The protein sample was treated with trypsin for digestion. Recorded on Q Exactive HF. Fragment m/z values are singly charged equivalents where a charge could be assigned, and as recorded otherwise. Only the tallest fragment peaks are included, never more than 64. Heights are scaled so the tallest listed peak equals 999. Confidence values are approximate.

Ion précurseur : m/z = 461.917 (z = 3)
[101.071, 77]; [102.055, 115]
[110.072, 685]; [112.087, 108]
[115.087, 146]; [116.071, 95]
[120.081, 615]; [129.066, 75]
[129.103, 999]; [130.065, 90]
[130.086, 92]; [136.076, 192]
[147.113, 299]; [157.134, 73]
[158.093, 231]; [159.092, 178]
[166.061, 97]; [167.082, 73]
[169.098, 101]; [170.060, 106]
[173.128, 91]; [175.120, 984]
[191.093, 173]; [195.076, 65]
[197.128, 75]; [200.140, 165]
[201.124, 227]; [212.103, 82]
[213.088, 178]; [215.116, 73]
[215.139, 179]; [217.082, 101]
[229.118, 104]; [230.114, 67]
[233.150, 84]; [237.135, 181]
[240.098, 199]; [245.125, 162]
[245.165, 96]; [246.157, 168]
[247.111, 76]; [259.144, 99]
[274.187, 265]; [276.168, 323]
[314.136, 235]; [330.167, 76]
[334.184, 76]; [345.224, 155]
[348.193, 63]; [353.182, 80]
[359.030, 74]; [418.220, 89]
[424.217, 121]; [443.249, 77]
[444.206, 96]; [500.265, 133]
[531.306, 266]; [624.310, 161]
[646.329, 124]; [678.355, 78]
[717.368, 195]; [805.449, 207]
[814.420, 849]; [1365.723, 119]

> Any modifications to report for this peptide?
None.

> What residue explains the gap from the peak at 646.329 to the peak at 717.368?
The two peaks differ by 71.039; this matches alanine (A), residue mass 71.037.

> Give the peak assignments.
101.071: a1 | 102.055: imm. E | 112.087: imm. R-NH3 | 158.093: y1-NH3 | 159.092: imm. W | 175.120: y1 | 230.114: a2 | 240.098: b2-H2O | 246.157: y2 | 345.224: y3 | 353.182: b3-H2O | 418.220: b8-H2O++ | 424.217: b4-H2O | 531.306: y4 | 646.329: y5 | 717.368: y6 | 814.420: y7

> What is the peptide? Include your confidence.
1. QEIAKPADWVAR (0.99)

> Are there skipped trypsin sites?
Missed sites: 0.

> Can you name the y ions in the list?
y1, y2, y3, y4, y5, y6 and y7.